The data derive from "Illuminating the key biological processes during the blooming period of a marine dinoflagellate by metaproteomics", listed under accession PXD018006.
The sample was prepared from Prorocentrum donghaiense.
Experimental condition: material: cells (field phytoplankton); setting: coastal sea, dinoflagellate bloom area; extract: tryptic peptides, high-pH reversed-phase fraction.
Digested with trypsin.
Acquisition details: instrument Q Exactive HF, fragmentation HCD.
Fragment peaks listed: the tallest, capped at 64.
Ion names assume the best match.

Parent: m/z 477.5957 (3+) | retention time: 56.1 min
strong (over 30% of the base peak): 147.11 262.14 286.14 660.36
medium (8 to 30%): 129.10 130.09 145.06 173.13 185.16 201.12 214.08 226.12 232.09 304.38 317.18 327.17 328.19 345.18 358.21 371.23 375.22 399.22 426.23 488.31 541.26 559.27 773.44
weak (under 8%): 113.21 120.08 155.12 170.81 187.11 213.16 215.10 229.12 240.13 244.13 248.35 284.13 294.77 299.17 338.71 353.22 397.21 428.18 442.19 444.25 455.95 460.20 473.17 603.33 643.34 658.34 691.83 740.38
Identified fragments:
| m/z | ion |
|---|---|
| 129.10 | y1-H2O |
| 130.09 | y1-NH3 |
| 145.06 | b2 |
| 147.11 | y1 |
| 173.13 | internal SI-CO |
| 185.16 | internal IV-CO |
| 187.11 | internal VD-CO |
| 201.12 | internal SI |
| 213.16 | internal IV |
| 214.08 | b3-H2O |
| 215.10 | internal VD |
| 229.12 | internal DL |
| 232.09 | b3 |
| 244.13 | y2-H2O |
| 262.14 | y2 |
| 286.14 | internal LGD |
| 317.18 | a4 |
| 327.17 | b4-H2O |
| 328.19 | internal IVD |
| 345.18 | b4 |
| 375.22 | y3 |
| 399.22 | internal LGDL |
| 426.23 | b5-H2O |
| 444.25 | b5 |
| 488.31 | y4 |
| 541.26 | b6-H2O |
| 559.27 | b6 |
| 603.33 | y5 |
| 658.34 | b7 |
| 660.36 | y6 |
| 773.44 | y7 |
Best match: SGSIVDVLGDLLDK (prob. 0.99)
Molecular formula: C62H107N15O23; Error: -0.8 ppm; Intensity explained: 81%; Cleavages seen: 12 of 13; Protein: Uncharacterized protein (PCOR1329_LOCUS41944, A0ABN9TTR1); Location: 265-278; Measured neutral mass: 1429.765 Da